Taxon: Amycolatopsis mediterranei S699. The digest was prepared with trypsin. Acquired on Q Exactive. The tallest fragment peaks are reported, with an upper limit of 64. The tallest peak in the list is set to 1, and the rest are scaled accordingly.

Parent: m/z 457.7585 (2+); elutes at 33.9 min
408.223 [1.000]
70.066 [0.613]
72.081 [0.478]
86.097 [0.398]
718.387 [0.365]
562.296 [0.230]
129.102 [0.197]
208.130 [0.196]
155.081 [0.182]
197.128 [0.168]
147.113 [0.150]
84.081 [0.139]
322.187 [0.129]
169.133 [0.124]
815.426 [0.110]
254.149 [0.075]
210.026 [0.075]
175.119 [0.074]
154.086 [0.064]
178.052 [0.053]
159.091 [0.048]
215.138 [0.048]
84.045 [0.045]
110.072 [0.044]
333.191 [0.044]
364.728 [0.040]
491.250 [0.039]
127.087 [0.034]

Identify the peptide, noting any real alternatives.
VPGVAGTWK
Estimated probability: 99%

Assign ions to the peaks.
| m/z | ion |
|---|---|
| 147.113 | y1 |
| 333.191 | y2 |
| 562.296 | y5 |
| 718.387 | y7 |
| 408.223 | y8^2+ |
| 197.128 | b2 |
| 254.149 | b3 |
| 129.102 | y1-H2O |
| 169.133 | a2 |
| 127.087 | internal PG-CO |
| 155.081 | internal PG |
| 70.066 | imm. P |
| 72.081 | imm. V |
| 84.081 | imm. K-NH3 |
| 159.091 | imm. W |

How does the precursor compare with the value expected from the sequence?
Compared with the calculated m/z (457.7584), the error amounts to +0.3 ppm.

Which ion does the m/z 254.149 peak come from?
That's b3 at m/z 254.149, in other words the first 3 residues (VPG), charge 1+.

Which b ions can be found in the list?
b2 and b3.

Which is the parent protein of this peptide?
Circadian input-output histidine kinase CikA (RAM_34820, A0A9R0P368), residues 544 to 552.